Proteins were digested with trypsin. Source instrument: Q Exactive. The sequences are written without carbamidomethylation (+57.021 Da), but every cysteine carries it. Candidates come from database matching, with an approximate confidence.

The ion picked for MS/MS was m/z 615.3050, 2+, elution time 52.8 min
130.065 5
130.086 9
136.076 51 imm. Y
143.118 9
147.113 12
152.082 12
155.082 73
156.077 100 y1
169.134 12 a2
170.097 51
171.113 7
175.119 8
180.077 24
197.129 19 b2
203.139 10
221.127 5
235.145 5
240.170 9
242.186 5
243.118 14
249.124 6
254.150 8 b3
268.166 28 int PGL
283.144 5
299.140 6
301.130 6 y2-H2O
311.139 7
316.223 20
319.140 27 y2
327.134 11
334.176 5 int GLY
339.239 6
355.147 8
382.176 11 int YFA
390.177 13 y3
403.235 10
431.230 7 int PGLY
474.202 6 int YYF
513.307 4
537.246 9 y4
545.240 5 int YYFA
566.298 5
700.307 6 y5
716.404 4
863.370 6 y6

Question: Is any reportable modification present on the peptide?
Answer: Negative.

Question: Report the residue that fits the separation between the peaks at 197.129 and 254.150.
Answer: The gap amounts to 57.021; the matching residue is glycine (G) at residue mass 57.021.

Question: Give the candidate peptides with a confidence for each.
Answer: VPGLYYFAYH - 0.99